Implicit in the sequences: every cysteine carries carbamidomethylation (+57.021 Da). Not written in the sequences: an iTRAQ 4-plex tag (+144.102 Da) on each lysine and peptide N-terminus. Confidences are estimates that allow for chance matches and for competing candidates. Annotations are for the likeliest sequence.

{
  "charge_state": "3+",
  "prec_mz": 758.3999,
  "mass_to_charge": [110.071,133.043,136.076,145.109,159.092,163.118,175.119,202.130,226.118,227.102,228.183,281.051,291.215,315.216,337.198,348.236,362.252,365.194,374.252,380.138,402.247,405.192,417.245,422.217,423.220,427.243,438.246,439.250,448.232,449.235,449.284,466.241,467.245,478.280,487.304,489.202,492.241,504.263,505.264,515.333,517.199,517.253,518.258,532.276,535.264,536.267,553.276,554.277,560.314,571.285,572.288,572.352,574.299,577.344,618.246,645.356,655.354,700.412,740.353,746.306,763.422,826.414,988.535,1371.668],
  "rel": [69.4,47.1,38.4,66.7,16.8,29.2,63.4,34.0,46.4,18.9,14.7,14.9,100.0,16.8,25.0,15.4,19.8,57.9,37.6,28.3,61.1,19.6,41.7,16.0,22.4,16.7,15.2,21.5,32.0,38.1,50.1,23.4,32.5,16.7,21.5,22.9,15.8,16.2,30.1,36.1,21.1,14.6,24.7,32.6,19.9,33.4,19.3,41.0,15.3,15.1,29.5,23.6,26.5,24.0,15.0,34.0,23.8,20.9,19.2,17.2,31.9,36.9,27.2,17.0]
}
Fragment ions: {"y1+": 291.22, "y2+": 362.25, "y3+": 449.28, "y4+": 577.34, "y5+": 763.42, "y7+": 988.54, "b3+": 402.25, "b4+": 515.33, "b5+": 572.35, "b6+": 700.41, "y4-NH3+": 560.31, "a3+": 374.25, "imm(W)": 159.09, "whole tag": 145.11}
Matches: {"SGILGQGSQSPEPQWQSAK": "very high"}
Modifications: only the fixed ones
Precursor error: +3.8 ppm
Share of listed intensity explained: 28%
Bonds covered: 10 of 18
Precursor neutral mass: 2272.178 Da
Order not shown by the fragments: S1-I3, G7-E12, P13-Q14

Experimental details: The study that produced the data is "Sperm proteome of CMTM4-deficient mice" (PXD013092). The sample originates from Mus musculus. Experimental condition: material: sperm; itraq mix: Cmtm4 knockout and wild type. Digestion of the proteins employed trypsin. The measurements were made on Q Exactive.